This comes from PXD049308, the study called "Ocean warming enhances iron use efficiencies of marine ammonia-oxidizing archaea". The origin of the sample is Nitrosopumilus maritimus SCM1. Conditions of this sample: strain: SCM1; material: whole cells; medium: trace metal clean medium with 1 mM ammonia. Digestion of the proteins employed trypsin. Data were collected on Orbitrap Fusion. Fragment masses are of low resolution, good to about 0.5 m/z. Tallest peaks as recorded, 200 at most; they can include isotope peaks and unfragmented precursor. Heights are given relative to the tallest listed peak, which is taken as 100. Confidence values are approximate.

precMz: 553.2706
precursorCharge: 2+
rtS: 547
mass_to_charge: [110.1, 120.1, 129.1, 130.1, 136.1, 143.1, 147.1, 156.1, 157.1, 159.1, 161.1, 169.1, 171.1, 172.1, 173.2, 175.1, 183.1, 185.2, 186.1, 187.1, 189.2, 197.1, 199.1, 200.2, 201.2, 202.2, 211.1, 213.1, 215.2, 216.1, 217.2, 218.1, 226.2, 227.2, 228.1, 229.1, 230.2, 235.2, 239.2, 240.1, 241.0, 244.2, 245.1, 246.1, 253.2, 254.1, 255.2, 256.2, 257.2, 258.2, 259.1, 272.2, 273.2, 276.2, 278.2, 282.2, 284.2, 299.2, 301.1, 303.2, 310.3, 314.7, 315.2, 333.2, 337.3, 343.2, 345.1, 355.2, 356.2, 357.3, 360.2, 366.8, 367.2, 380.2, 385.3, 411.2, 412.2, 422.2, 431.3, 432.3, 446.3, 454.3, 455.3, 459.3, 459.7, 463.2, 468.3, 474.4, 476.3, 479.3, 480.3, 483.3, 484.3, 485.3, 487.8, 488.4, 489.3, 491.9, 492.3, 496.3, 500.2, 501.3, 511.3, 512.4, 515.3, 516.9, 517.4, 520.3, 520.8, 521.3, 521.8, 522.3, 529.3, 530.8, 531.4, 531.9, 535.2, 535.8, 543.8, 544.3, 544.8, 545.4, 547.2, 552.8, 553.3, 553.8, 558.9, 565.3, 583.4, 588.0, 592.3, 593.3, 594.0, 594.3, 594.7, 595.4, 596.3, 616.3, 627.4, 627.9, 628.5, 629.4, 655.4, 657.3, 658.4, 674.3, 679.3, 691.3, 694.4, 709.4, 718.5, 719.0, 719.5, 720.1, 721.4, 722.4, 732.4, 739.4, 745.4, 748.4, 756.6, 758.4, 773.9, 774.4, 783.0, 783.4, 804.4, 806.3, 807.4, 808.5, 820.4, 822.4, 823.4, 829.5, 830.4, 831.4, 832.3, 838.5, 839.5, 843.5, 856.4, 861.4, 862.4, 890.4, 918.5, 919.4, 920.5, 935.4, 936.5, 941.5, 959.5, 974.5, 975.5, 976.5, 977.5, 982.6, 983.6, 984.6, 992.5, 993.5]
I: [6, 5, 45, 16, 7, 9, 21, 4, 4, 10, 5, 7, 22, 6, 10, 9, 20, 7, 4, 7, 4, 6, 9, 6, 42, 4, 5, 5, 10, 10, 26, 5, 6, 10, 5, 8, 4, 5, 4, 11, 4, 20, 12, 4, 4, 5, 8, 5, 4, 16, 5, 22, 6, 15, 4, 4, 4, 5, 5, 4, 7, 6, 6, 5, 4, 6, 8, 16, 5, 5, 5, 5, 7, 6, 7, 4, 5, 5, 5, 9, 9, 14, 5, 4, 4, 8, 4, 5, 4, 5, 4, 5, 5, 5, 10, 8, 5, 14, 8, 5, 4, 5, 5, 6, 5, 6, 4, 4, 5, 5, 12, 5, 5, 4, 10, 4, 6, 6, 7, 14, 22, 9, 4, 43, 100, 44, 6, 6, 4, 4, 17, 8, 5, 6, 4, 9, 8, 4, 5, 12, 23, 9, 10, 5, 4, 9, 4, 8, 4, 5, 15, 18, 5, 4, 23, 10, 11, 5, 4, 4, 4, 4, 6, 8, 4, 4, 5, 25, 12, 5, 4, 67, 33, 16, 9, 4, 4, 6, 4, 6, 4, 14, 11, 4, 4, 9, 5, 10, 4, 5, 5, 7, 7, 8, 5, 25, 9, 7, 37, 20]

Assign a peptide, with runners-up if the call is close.
MLEHYVGEK - high

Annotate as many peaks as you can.
H immonium (110.1), y1-H2O (129.1), Y immonium (136.1), y1 (147.1), a2 (217.2), b2-H2O (227.2), y2 (276.2), y3 (333.2), y4 (432.3), b4 (511.3), precursor-H2O++ (544.3), y5 (595.4), b5 (674.3), y6 (732.4), y7 (861.4), b8 (959.5), y8 (974.5)

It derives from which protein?
Aminopeptidase (Nmar_0957, A9A2E2), residues 384 to 392.

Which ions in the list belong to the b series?
b4, b5 and b8.

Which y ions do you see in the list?
y1, y2, y3, y4, y5, y6, y7 and y8.

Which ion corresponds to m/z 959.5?
m/z 959.5 is due to b8, that is, the first 8 residues (MLEHYVGE), charge 1+.